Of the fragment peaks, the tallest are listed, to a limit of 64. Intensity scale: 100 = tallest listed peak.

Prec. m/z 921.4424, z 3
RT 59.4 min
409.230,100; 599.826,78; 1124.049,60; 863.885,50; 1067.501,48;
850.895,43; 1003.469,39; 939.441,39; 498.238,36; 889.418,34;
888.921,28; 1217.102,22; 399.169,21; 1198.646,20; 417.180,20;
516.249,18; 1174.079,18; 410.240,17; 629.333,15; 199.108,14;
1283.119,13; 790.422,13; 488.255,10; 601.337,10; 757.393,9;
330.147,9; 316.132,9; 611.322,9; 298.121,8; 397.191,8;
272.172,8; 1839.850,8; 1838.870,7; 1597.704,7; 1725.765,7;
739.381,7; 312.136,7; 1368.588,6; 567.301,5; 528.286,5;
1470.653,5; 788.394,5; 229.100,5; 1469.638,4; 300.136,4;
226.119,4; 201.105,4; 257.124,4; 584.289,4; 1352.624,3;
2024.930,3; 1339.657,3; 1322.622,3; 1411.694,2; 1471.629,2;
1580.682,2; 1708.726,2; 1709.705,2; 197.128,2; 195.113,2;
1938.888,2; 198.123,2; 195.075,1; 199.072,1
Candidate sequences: {"TPMSVLQQTGGSMMDGPGPRIPDHPR": "90%"}
Elemental formula: C115H188N36O37S3; Precursor mass error: -1.6 ppm; Species: Mus musculus; Neutral mass: 2761.305 Da; Order not fixed by the main ion series: T1-P2, G10-D15, G16-D23, P25-R26
Explained peaks:
199.108  b2
201.105  int(PM-CO)
229.100  int(PM)
257.124  int(QQ)
272.172  y2
298.121  int(PMS-H2O)
312.136  b3-H2O
316.132  int(PMS)
330.147  b3
399.169  b4-H2O
409.230  y3
417.180  b4
488.255  a5
498.238  b5-H2O
516.249  b5
528.286  int(PMSVL)
599.826  y11²⁺
601.337  a6
611.322  b6-H2O
629.333  b6
739.381  b7-H2O
757.393  b7
888.921  y17²⁺
889.418  y17²⁺ M+1
939.441  y18²⁺
1003.469  y19²⁺
1067.501  y20²⁺
1124.049  y21²⁺
1198.646  y11
1217.102  y23²⁺
1322.622  y25-NH3²⁺

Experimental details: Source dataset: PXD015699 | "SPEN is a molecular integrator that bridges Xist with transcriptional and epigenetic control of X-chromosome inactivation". Sample species: Mus musculus. Sample conditions: material: nuclear extract; extract: GFP-trap immunoprecipitate. Protein digestion was performed with trypsin. Fragmentation was carried out by HCD, with Q Exactive HF-X as the instrument.